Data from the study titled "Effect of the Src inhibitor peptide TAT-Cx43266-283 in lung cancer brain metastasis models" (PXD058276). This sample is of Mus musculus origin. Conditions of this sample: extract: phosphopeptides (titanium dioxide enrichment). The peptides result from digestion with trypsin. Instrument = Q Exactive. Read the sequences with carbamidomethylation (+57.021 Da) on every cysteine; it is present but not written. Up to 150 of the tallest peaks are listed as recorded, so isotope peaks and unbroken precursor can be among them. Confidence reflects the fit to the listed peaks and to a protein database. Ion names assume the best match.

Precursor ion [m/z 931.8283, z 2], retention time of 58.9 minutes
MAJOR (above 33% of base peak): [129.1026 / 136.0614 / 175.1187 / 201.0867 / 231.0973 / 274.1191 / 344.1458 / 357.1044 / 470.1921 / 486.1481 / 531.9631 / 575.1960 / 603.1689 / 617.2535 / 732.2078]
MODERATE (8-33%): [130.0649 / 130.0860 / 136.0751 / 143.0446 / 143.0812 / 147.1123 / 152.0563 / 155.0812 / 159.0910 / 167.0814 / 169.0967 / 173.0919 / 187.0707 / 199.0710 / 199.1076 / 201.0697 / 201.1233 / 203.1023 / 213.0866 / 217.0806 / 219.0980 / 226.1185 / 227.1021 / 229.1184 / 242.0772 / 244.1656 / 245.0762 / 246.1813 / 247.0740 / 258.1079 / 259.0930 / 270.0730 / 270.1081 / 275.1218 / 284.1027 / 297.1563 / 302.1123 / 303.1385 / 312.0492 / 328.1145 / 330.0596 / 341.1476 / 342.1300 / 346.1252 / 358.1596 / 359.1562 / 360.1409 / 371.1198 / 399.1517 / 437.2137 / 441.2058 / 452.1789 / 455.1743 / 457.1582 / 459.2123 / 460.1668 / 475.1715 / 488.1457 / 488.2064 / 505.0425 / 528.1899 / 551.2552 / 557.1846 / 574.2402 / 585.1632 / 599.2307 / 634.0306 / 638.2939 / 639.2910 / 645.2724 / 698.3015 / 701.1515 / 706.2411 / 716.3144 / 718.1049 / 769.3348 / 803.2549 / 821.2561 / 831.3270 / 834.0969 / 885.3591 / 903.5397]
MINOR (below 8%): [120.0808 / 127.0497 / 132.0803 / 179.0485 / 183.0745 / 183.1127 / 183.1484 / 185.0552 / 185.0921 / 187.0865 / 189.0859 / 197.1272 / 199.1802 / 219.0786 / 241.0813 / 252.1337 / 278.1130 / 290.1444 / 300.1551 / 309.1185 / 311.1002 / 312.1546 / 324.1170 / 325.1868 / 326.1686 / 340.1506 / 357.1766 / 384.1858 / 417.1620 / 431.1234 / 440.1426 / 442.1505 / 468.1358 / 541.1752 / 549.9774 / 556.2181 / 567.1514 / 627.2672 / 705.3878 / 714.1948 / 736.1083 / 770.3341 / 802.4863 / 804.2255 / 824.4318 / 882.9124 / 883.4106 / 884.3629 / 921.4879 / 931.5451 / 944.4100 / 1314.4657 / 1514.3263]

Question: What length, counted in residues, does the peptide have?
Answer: It has 17 residues.

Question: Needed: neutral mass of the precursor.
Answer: 1861.642 Da; that is (m/z − 1.00728) times 2.

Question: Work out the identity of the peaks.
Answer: b2 (143.0812); y2-H2O (201.0867); y2 (219.0980); b3 (258.1079); internal DTE-H2O (328.1145); internal EEV-H2O (340.1506); b4-H2O (341.1476); internal TEE-H2O (342.1300); internal EVD (344.1458); internal DTE (346.1252); internal EEV (358.1596); b4 (359.1562); internal TEE (360.1409); internal ADTE (417.1620); internal TEEV (459.2123); y5-H3PO4 (460.1668); b5-H2O (470.1921); b5 (488.2064); y6-H3PO4 (575.1960); b6-H2O (599.2307); b6 (617.2535); b7-H2O (698.3015); y7-H3PO4 (706.2411); b7 (716.3144); y7 (804.2255); y8-H3PO4 (821.2561); b8 (831.3270); b9 (944.4100)

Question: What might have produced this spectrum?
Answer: AADTEEVDIDMDS(+79.97)GDEA [near certain]

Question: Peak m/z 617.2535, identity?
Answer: The signal at m/z 617.2535 is annotated b6: the first 6 residues (AADTEE), charge 1+.

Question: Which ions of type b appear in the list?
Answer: b2, b3, b4, b5, b6, b7, b8 and b9.

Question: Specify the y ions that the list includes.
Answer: y2 and y7.

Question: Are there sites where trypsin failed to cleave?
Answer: No missed cleavages.